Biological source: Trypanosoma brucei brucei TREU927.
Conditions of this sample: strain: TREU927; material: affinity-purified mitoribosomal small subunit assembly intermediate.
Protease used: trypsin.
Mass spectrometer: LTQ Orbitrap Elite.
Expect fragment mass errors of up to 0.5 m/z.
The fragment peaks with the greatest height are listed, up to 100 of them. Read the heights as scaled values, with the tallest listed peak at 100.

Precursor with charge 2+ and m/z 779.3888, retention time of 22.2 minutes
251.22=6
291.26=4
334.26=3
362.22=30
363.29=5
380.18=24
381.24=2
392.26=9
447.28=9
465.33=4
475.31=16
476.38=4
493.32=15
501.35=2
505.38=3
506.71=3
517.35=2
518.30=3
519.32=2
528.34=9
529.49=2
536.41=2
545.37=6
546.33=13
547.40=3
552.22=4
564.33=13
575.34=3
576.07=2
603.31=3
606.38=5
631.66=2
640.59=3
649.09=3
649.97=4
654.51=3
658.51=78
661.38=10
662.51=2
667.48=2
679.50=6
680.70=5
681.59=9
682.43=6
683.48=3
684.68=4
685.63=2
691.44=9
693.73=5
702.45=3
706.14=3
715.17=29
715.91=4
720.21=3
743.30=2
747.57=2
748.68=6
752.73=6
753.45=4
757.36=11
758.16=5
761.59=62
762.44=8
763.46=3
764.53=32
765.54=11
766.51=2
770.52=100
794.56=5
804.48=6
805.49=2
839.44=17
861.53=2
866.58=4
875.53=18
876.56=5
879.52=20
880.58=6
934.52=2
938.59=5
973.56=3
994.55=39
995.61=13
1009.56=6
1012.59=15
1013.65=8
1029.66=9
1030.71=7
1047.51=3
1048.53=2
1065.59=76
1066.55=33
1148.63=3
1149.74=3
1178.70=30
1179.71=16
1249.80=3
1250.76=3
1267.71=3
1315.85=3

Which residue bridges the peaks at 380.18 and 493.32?
Spacing 113.14 -> leucine or isoleucine (L/I), residue mass 113.08.

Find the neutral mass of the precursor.
Mass (neutral) 1556.763 Da, computed as (m/z − 1.00728) × 2.

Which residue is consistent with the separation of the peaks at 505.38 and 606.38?
The two peaks differ by 101.00; this matches threonine (T), residue mass 101.05.

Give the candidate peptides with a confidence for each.
ELHLADDGTTLTGSK
How sure: 0.99

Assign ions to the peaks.
291.26: y3
362.22: b3-H2O
380.18: b3
381.24: b3 iso1
392.26: y4
465.33: a4
475.31: b4-H2O
476.38: b4-H2O iso1
493.32: b4
505.38: y5
536.41: a5
546.33: b5-H2O
564.33: b5
606.38: y6
658.51: y13++
661.38: b6-H2O
662.51: b6-H2O iso1
679.50: b6
715.17: y14++
764.53: y8
765.54: y8 iso1
770.52: precursor-H2O++
794.56: b7
861.53: y9-H2O
879.52: y9
880.58: y9 iso1
934.52: b9-H2O
994.55: y10
995.61: y10 iso1
1047.51: y11-H2O
1065.59: y11
1066.55: y11 iso1
1148.63: b11-H2O
1178.70: y12
1179.71: y12 iso1
1267.71: b12

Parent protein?
RNA helicase (Tb04.2H8.840, Q583X9), residues 471 to 485.

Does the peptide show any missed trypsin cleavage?
No missed sites.

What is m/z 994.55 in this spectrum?
m/z 994.55 is y10: the last 10 residues (DDGTTLTGSK), charge 1+.

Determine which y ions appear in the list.
y3, y4, y5, y6, y8, y9, y10, y11, y12, y13 and y14.